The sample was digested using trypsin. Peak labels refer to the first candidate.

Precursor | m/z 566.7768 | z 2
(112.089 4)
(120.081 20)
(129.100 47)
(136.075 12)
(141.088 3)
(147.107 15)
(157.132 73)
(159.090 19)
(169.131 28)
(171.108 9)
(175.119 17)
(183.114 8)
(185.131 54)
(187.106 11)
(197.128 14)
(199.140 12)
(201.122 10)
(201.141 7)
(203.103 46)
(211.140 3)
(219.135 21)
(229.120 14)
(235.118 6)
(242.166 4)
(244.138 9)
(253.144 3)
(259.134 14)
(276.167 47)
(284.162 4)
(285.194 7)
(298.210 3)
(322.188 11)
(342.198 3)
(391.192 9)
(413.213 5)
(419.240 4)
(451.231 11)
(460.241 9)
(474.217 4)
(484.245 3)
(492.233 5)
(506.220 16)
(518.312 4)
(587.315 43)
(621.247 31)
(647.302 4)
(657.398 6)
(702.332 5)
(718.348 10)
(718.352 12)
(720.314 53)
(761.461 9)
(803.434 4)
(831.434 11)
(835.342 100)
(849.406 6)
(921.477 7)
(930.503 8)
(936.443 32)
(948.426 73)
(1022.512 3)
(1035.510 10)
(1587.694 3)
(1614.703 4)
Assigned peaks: 157.132 = a2; 175.119 = y1; 185.131 = b2; 201.122 = internal LD-CO; 229.120 = internal LD; 276.167 = y2; 298.210 = b3; 391.192 = y3; 506.220 = y4; 621.247 = y5; 720.314 = y6; 835.342 = y7; 948.426 = y8
Match: ALLDVDDDTR, almost certain, 99%
Mods: none; Molecular formula: C46H77N13O20; Error: -1.5 ppm; Bonds covered: 8 of 9; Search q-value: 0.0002; Measured neutral mass: 1131.539 Da; Order not shown by the fragments: A1-L2